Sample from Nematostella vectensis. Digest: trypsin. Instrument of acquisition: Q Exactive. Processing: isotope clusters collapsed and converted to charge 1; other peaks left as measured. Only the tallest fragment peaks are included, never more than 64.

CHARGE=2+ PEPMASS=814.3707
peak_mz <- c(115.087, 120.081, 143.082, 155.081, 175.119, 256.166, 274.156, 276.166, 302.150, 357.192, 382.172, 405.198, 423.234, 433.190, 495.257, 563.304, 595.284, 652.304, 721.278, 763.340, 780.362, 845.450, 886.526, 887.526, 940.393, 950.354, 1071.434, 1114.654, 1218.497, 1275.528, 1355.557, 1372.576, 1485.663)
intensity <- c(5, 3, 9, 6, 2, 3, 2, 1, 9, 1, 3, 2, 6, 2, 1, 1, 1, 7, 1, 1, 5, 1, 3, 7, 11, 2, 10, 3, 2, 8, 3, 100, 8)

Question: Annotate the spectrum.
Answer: [(175.119, "y1"), (276.166, "y2"), (423.234, "y3"), (595.284, "y5"), (652.304, "y6"), (780.362, "y7"), (940.393, "y8"), (1071.434, "y9"), (1218.497, "y10"), (1275.528, "y11"), (1372.576, "y12"), (1485.663, "y13"), (143.082, "b1"), (256.166, "b2"), (763.340, "y7-NH3"), (382.172, "y7-NH3++"), (1355.557, "y12-NH3"), (115.087, "a1"), (155.081, "PG internal"), (302.150, "PGF internal"), (433.190, "PGFM internal"), (721.278, "PGFMC(+57.02)Q internal"), (120.081, "immonium F")]

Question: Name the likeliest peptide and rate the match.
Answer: (+43.01)-VIPGFMC(+57.02)QGGDFTR (prob. 90%)

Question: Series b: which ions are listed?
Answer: b1 and b2.

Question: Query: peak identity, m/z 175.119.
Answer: m/z 175.119 is due to y1, that is, the last residue (R), charge 1+.

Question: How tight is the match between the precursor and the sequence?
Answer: m/z (calc) = 814.3714; error = -0.9 ppm.

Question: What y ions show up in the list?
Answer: y1, y2, y3, y5, y6, y7, y8, y9, y10, y11, y12 and y13.